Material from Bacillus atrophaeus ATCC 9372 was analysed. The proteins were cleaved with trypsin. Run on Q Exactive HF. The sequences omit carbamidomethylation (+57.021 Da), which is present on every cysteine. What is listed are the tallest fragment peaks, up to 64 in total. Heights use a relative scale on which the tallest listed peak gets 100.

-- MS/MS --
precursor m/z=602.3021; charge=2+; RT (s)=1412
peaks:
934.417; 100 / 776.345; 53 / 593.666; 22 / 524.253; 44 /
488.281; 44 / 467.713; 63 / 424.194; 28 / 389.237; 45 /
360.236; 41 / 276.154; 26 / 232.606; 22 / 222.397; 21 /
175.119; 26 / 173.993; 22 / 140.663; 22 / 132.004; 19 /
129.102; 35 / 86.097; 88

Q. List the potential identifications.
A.
* GVISAADDDKGR: 99%

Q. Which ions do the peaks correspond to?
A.
  86.10 immonium L/I
  129.10 a2
  175.12 y1
  360.24 y3
  424.19 y8²⁺
  467.71 y9²⁺
  524.25 y10²⁺
  776.35 y7
  934.42 y9

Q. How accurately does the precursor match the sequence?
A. That is an error of +0.4 ppm, since the calculated m/z is 602.3018.

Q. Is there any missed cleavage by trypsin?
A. The number of missed sites is 1: after K10.